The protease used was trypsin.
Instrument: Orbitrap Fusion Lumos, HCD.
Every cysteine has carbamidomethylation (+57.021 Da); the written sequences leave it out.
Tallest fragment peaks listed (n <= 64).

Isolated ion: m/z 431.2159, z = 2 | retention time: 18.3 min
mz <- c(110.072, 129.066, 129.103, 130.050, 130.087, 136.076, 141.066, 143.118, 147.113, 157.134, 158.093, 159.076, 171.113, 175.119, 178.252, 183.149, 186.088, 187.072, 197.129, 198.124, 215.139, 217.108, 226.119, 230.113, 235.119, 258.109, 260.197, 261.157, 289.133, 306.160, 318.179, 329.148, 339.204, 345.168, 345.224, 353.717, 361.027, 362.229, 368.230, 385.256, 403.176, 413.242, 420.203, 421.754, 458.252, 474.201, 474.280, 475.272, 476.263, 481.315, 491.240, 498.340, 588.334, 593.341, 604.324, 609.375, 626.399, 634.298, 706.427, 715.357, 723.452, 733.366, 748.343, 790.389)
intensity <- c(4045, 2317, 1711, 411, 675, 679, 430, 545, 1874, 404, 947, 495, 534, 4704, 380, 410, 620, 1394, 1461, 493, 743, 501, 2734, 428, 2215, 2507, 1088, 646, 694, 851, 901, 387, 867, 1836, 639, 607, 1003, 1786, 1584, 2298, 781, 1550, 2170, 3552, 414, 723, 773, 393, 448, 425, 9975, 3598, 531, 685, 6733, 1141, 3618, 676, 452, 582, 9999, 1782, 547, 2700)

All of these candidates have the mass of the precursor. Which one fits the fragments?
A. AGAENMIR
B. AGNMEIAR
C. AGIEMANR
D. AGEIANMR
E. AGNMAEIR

D fits best.

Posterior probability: 99%
Fragment annotation:
b2	129.066
y1-NH3	158.093
y1	175.119
a3	230.113
b3	258.109
y2-NH3	289.133
y2	306.160
y3-NH3	403.176
y3	420.203
y4	491.240
y5	604.324
y6-H2O	715.357
y6	733.366
y7	790.389
Another precursor seems to contribute: HPQLPIR, 2+, precursor 430.76. Ions: b2 235.119, y3 385.256, b4 476.263, y4 498.340, y5 626.399, y6 723.452